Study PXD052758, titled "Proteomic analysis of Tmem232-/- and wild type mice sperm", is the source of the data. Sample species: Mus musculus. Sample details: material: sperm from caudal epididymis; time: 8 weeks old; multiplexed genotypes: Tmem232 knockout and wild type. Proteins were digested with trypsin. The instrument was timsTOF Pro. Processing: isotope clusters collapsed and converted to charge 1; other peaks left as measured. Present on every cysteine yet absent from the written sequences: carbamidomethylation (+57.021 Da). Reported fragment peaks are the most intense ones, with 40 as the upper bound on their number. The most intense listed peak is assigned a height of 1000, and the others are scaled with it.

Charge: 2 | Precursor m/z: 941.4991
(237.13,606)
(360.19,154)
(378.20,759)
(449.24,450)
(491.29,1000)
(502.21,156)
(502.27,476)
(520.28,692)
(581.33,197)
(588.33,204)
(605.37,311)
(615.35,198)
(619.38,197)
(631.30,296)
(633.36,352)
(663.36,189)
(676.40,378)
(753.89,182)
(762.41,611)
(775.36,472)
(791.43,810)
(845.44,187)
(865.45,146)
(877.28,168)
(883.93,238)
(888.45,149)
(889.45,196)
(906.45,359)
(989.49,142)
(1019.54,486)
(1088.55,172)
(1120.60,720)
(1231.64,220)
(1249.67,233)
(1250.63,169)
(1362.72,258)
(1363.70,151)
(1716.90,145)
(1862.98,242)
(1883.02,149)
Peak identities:
y11+: 1362.72
b3+: 378.20
b4+: 449.24
b5+: 520.28
b3-H2O+: 360.19
b5-H2O+: 502.27
b8-H2O+: 865.45
Candidate peptides:
1. YLTAASYLQM[+15.9949]VHIVEK (tentative)
Observed mass: 1880.984 Da